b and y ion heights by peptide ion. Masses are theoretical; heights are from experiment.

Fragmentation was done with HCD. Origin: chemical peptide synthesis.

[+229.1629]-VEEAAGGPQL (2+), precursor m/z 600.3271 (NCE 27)
* 132.102   1 [y1]
* 260.160   2 [y2]
* 329.239   1 [b1]
* 357.213   28 [y3]
* 414.235   7 [y4]
* 458.281   2 [b2]
* 471.256   6 [y5]
* 542.293   2 [y6]
* 587.324   4 [b3]
* 658.361   13 [b4]
* 729.398   33 [b5]
* 786.419   28 [b6]
* 843.441   100 [b7]
* 1068.552   4 [b9]

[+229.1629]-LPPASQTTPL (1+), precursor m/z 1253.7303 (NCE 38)
* 229.155   21 [y2]
* 330.202   4 [y3]
* 343.254   100 [b1]
* 440.307   23 [b2]
* 537.360   2 [b3]
* 608.397   10 [b4]
* 695.429   10 [b5]
* 814.430   3 [y8]
* 823.488   9 [b6]
* 911.483   36 [y9]
* 924.535   8 [b7]
* 1025.583   2 [b8]

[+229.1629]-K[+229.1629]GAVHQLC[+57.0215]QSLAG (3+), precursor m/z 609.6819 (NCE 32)
* 147.076   14 [y2]
* 260.160   5 [y3]
* 358.247   2 [b3 2+]
* 407.781   12 [b4 2+]
* 476.311   74 [b5 2+]
* 540.340   100 [b6 2+]
* 596.882   84 [b7 2+]
* 676.897   30 [b8 2+]
* 740.927   14 [b9 2+]
* 784.443   14 [b10 2+]
* 814.555   5 [b4]
* 951.614   2 [b5]

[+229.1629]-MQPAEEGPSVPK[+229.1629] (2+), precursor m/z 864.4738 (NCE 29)
* 361.211   22 [b1]
* 376.276   5 [y1]
* 473.328   100 [y2]
* 489.269   45 [b2]
* 572.397   5 [y3]
* 586.322   1 [b3]
* 620.343   2 [y10 2+]
* 657.359   7 [b4]
* 659.429   1 [y4]
* 756.482   10 [y5]
* 786.402   14 [b5]
* 813.503   18 [y6]
* 915.444   18 [b6]
* 942.546   9 [y7]
* 972.466   11 [b7]
* 1071.588   4 [y8]
* 1142.625   2 [y9]
* 1156.551   11 [b9]
* 1239.678   30 [y10]
* 1255.619   24 [b10]
* 1367.737   3 [y11]

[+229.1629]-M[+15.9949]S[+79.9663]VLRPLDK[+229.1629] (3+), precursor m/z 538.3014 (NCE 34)
* 351.223   28 [y4 2+]
* 377.206   4 [b1]
* 429.274   33 [y5 2+]
* 456.732   45 [b5 2+]
* 485.816   21 [y6 2+]
* 491.303   33 [y2]
* 535.350   55 [y7 2+]
* 544.204   3 [b2]
* 604.387   9 [y3]
* 618.849   5 [y8 2+]
* 619.314   5 [b8 2+]
* 701.440   100 [y4]
* 756.356   4 [b4]

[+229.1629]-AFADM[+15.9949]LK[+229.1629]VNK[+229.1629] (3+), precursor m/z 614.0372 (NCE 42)
* 301.207   80 [b1]
* 376.276   46 [y1]
* 448.276   44 [b2]
* 473.826   20 [y4 2+]
* 490.319   51 [y2]
* 519.313   31 [b3]
* 530.368   14 [y5 2+]
* 589.387   52 [y3]
* 634.340   100 [b4]
* 696.918   3 [y8 2+]
* 1464.828   10 [b9]

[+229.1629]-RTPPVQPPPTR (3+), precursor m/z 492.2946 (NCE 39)
* 175.119   47 [y1]
* 193.639   7 [b1 2+]
* 235.640   15 [y4 2+]
* 244.163   6 [b2 2+]
* 276.167   2 [y2]
* 284.166   25 [y5 2+]
* 292.690   4 [b3 2+]
* 341.216   40 [b4 2+]
* 373.219   19 [y3]
* 386.271   10 [b1]
* 390.750   35 [b5 2+]
* 454.779   90 [b6 2+]
* 470.272   72 [y4]
* 494.782   10 [y9 2+]
* 503.306   12 [b7 2+]
* 551.832   3 [b8 2+]
* 567.325   100 [y5]
* 650.882   4 [b10 2+]
* 681.424   2 [b4]
* 695.383   10 [y6]
* 780.493   10 [b5]
* 794.452   3 [y7]
* 908.552   8 [b6]
* 988.557   3 [y9]

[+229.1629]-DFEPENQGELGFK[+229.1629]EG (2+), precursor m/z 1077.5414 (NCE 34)
* 345.197   57 [b1]
* 492.266   33 [b2]
* 562.340   26 [y3]
* 621.308   100 [b3]
* 709.408   13 [y4]
* 718.361   5 [b4]
* 766.430   32 [y5]
* 847.404   12 [b5]
* 879.514   20 [y6]
* 961.446   10 [b6]
* 975.504   8 [b13 2+]
* 1008.556   5 [y7]
* 1040.025   7 [b14 2+]
* 1065.578   19 [y8]
* 1089.505   8 [b7]
* 1146.526   3 [b8]
* 1193.636   6 [y9]
* 1275.569   10 [b9]
* 1307.679   7 [y10]
* 1388.653   4 [b10]
* 1436.722   2 [y11]
* 1445.675   3 [b11]
* 1533.775   23 [y12]
* 1592.743   2 [b12]
* 1662.817   2 [y13]
* 1809.886   2 [y14]

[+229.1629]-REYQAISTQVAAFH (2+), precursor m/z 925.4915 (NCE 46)
* 156.077   100 [y1]
* 303.145   12 [y2]
* 374.182   3 [y3]
* 386.271   6 [b1]
* 445.219   1 [y4]
* 515.314   3 [b2]
* 539.298   6 [b7 2+]
* 589.822   3 [b8 2+]
* 653.851   6 [b9 2+]
* 678.377   5 [b3]
* 806.436   4 [b4]
* 877.473   7 [b5]
* 990.557   3 [b6]
* 1077.589   1 [b7]
* 1178.637   2 [b8]
* 1306.695   2 [b9]

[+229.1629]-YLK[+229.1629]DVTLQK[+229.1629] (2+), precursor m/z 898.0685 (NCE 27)
* 376.276   58 [y1]
* 393.234   30 [b1]
* 489.805   9 [b4 2+]
* 504.334   42 [y2]
* 506.318   24 [b2]
* 617.418   20 [y3]
* 645.413   10 [y7 2+]
* 701.955   31 [y8 2+]
* 710.434   13 [b8 2+]
* 718.466   27 [y4]
* 817.534   100 [y5]
* 863.576   38 [b3]
* 932.561   41 [y6]
* 978.602   97 [b4]
* 1077.671   21 [b5]
* 1178.719   14 [b6]
* 1289.819   14 [y7]
* 1291.803   23 [b7]
* 1419.861   22 [b8]

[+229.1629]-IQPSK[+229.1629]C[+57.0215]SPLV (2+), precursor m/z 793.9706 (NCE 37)
* 231.170   9 [y2]
* 328.223   15 [y3]
* 343.254   90 [b1]
* 415.255   2 [y4]
* 471.313   100 [b2]
* 506.831   15 [b5 2+]
* 558.818   3 [y8 2+]
* 568.366   2 [b3]
* 586.847   32 [b6 2+]
* 630.363   66 [b7 2+]
* 655.398   6 [b4]
* 678.889   7 [b8 2+]
* 735.431   41 [b9 2+]
* 932.544   8 [y6]
* 1012.656   3 [b5]
* 1019.576   10 [y7]
* 1116.628   68 [y8]
* 1172.686   2 [b6]
* 1244.687   21 [y9]
* 1259.718   4 [b7]

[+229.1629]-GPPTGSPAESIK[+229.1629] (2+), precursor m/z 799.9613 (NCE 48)
* 287.192   100 [b1]
* 376.276   64 [y1]
* 384.244   27 [b2]
* 437.266   1 [y6 2+]
* 489.360   15 [y2]
* 576.392   26 [y3]
* 582.345   10 [b4]
* 639.366   13 [b5]
* 705.434   10 [y4]
* 726.398   16 [b6]
* 776.472   6 [y5]
* 873.524   19 [y6]
* 894.488   4 [b8]
* 960.556   2 [y7]
* 1017.578   3 [y8]
* 1023.531   3 [b9]
* 1110.563   2 [b10]
* 1118.625   2 [y9]
* 1215.678   2 [y10]
* 1312.731   2 [y11]

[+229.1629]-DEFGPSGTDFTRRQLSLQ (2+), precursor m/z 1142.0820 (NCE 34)
* 147.076   12 [y1]
* 260.160   4 [y2]
* 345.197   59 [b1]
* 347.193   1 [y3]
* 474.240   59 [b2]
* 574.830   18 [y9 2+]
* 588.335   2 [y5]
* 621.308   32 [b3]
* 632.344   2 [y10 2+]
* 678.330   29 [b4]
* 711.378   2 [y12 2+]
* 744.436   14 [y6]
* 770.367   2 [b12 2+]
* 775.382   3 [b5]
* 803.421   8 [y14 2+]
* 831.932   11 [y15 2+]
* 848.418   8 [b13 2+]
* 862.414   9 [b6]
* 900.537   4 [y7]
* 905.466   28 [y16 2+]
* 912.447   2 [b14 2+]
* 919.436   5 [b7]
* 968.989   3 [b15 2+]
* 969.987   100 [y17 2+]
* 1012.505   9 [b16 2+]
* 1020.484   4 [b8]
* 1069.047   12 [b17 2+]
* 1135.510   54 [b9]
* 1148.653   35 [y9]
* 1263.680   3 [y10]
* 1282.579   3 [b10]
* 1539.728   2 [b12]

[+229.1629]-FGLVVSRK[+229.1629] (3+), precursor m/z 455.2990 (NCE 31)
* 266.692   10 [y2 2+]
* 310.208   16 [y3 2+]
* 359.742   11 [y4 2+]
* 376.276   98 [y1]
* 377.239   17 [b1]
* 409.276   8 [y5 2+]
* 434.260   29 [b2]
* 465.819   5 [y6 2+]
* 494.329   48 [y7 2+]
* 547.344   100 [b3]
* 619.409   11 [y3]
* 646.413   98 [b4]
* 718.477   4 [y4]
* 745.481   18 [b5]
* 817.546   3 [y5]
* 832.513   7 [b6]
* 987.651   5 [y7]